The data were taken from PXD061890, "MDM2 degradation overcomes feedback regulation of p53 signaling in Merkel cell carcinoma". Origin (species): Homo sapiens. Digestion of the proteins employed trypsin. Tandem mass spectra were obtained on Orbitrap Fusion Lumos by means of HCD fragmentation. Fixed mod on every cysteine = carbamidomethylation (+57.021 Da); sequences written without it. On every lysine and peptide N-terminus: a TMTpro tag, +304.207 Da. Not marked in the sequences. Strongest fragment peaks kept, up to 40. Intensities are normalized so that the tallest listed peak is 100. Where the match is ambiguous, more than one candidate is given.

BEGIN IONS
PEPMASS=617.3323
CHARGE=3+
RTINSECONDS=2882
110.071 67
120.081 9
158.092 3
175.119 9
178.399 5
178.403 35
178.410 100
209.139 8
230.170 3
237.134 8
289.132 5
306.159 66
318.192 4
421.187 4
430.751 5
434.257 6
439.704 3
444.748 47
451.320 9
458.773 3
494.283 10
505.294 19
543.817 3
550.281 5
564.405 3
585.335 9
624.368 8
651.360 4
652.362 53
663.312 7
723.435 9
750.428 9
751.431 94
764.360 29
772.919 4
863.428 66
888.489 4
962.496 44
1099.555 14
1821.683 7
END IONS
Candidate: EAFVHVVTLEDMR
Reliability: confident, 99%
Next best: -
Matched intensity: 76%
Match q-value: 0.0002
Protein: RNA-binding protein 12 (RBM12, Q9NTZ6)
Location: 613-625
Residues the ladder does not order: L9-E10
Fragment matches: {"110.071": "immonium H", "120.081": "immonium F", "158.092": "y1-NH3", "175.119": "y1", "209.139": "internal VH-CO", "237.134": "internal VH", "289.132": "y2-NH3", "306.159": "y2", "421.187": "y3", "434.257": "b1", "444.748": "b5^2", "494.283": "b6^2", "505.294": "b2", "543.817": "b7^2", "550.281": "y9^2", "585.335": "b8-H2O^2", "624.368": "a3", "652.362": "b3", "663.312": "y5", "723.435": "a4", "751.431": "b4", "764.360": "y6", "772.919": "b11^2", "863.428": "y7", "888.489": "b5", "962.496": "y8", "1099.555": "y9"}